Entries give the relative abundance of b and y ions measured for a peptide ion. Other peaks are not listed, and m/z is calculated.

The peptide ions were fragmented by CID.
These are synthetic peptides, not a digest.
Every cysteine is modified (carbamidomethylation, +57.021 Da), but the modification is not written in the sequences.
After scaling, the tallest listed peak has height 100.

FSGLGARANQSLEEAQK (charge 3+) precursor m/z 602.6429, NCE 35
(701.358,100) (y13++);
(786.410,89) (y15++);
(829.926,25) (y16++);
(830.408,25) (b16++);
(672.847,11) (y12++);
(757.900,11) (y14++);
(405.213,9) (b4+);
(804.410,9) (y7+);
(717.378,7) (y6+);
(235.108,6) (b2+);
(637.328,6) (y11++);
(501.759,5) (b10++);
(545.275,5) (b11++);
(475.251,4) (y4+);
(292.129,4) (b3+);
(666.339,3) (b13++);
(346.208,2) (y3+);
(730.860,2) (b14++);
(359.193,2) (y6++);
(874.453,2) (b9+);
(437.730,2) (b9++);
(466.738,2) (y8++);
(559.278,2) (y10++);
(462.235,2) (b5+);
(533.272,1) (b6+);
(275.171,1) (y2+);
(766.379,1) (b15++);
(760.410,1) (b8+);
(523.759,1) (y9++);
(932.468,1) (y8+);
(689.373,1) (b7+);
(402.709,1) (y7++);
(345.190,1) (b7++);
(1046.511,1) (y9+);
(1002.512,1) (b10+);
(1089.544,1) (b11+);
(604.294,1) (y5+);
(380.709,1) (b8++);
(1117.548,1) (y10+);
(238.129,1) (y4++);
(601.817,1) (b12++);
(1401.708,1) (y13+)

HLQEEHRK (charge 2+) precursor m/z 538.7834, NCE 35
(826.417,100) (y6+);
(251.150,74) (b2+);
(465.731,62) (b7++);
(440.273,50) (y3+);
(470.254,48) (y7++);
(698.358,39) (y5+);
(508.251,39) (b4+);
(637.294,38) (b5+);
(930.454,22) (b7+);
(939.501,16) (y7+);
(569.315,16) (y4+);
(303.214,8) (y2+);
(774.353,8) (b6+);
(379.209,7) (b3+);
(413.712,6) (y6++);
(319.151,5) (b5++);
(285.161,2) (y4++)

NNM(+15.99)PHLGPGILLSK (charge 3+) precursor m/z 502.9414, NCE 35
(566.348,100) (y11++);
(639.866,42) (y12++);
(696.887,22) (y13++);
(364.239,19) (y7++);
(517.821,13) (y10++);
(376.129,10) (b3+);
(229.093,10) (b2+);
(727.471,10) (y7+);
(460.313,10) (y4+);
(449.292,8) (y9++);
(784.493,7) (y8+);
(610.240,6) (b5+);
(390.677,5) (b7++);
(347.229,4) (y3+);
(362.166,3) (b6++);
(897.577,3) (y9+);
(780.346,2) (b7+);
(305.624,2) (b5++);
(637.340,2) (b12++);
(392.750,2) (y8++);
(439.203,2) (b8++);
(234.145,2) (y2+);
(573.397,1) (y5+);
(580.798,1) (b11++);
(723.324,1) (b6+);
(287.202,1) (y5++);
(1034.636,1) (y10+);
(147.113,1) (y1+);
(877.398,1) (b8+);
(934.420,1) (b9+);
(1131.688,1) (y11+);
(1047.504,1) (b10+);
(1160.588,1) (b11+)

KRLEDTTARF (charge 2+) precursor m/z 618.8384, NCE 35
(595.320,100) (y5+);
(642.357,83) (b5+);
(527.330,50) (b4+);
(536.299,43) (b9++);
(554.791,20) (y9++);
(952.473,18) (y8+);
(710.347,14) (y6+);
(285.203,6) (b2+);
(915.489,6) (b8+);
(839.389,4) (y7+);
(494.272,4) (y4+);
(393.224,3) (y3+);
(398.287,3) (b3+);
(1071.591,2) (b9+);
(743.405,2) (b6+);
(322.187,2) (y2+);
(458.248,2) (b8++);
(844.452,1) (b7+);
(372.206,1) (b6++);
(420.198,1) (y7++);
(1108.575,1) (y9+);
(298.164,1) (y5++)

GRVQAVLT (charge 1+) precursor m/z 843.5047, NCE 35
(724.446,100) (b7+);
(611.362,28) (b6+);
(512.294,10) (b5+);
(441.257,6) (b4+);
(313.198,4) (b3+);
(786.483,2) (y7+);
(531.314,1) (y5+);
(630.382,1) (y6+);
(332.218,1) (y3+)

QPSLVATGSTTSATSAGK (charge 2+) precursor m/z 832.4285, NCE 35
(823.416,100) (y9+);
(1139.554,23) (y13+);
(967.469,16) (y11+);
(1068.517,15) (y12+);
(1238.622,5) (y14+);
(910.448,4) (y10+);
(621.320,3) (y7+);
(722.368,3) (y8+);
(768.399,2) (y17++);
(534.288,2) (y6+);
(362.203,2) (y4+);
(463.251,2) (y5+);
(697.388,1) (b7+);
(525.303,1) (b5+);
(596.340,1) (b6+);
(754.409,1) (b8+);
(619.815,1) (y14++);
(1438.738,1) (y16+);
(275.171,1) (y3+);
(1351.706,1) (y15+);
(1302.654,1) (b14+);
(1460.723,1) (b16+);
(570.281,1) (y13++);
(426.235,1) (b4+);
(1389.686,1) (b15+);
(942.489,1) (b10+);
(1043.537,1) (b11+);
(1201.606,1) (b13+);
(1517.744,1) (b17+);
(1130.569,1) (b12+);
(412.211,1) (y9++);
(484.238,1) (y11++);
(1535.791,1) (y17+);
(841.441,1) (b9+);
(313.151,1) (b3+)